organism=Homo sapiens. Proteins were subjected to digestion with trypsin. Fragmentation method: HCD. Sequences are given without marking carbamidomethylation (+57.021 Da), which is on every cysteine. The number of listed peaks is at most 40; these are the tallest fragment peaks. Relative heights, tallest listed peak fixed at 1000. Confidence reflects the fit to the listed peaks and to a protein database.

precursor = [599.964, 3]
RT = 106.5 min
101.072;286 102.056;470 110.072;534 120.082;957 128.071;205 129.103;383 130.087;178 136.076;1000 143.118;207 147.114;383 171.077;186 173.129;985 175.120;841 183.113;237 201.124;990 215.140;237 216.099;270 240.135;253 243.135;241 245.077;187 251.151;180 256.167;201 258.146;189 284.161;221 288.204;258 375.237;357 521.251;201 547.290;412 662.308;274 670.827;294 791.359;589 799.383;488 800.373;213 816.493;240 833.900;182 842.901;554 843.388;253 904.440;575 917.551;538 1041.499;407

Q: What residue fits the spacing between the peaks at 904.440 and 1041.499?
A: The difference is 137.059, which corresponds to histidine (H), residue mass 137.059.

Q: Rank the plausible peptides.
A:
  LSGAQ(deam)ADLHIEDGDSIR (secure, 98%)

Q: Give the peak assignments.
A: imm E (102.056), imm H (110.072), a(2)+ (173.129), y(1)+ (175.120), b(2)-H2O+ (183.113), b(2)+ (201.124), internal IE-CO (215.140), internal SGA (216.099), b(3)-H2O+ (240.135), internal IE (243.135), internal ED (245.077), internal LH (251.151), b(3)+ (258.146), y(2)+ (288.204), y(3)+ (375.237), y(9)++ (521.251), y(5)+ (547.290), y(6)+ (662.308), y(12)++ (670.827), y(7)+ (791.359), y(15)++ (799.383), y(16)-H2O++ (833.900), y(16)++ (842.901), y(8)+ (904.440), y(9)+ (1041.499)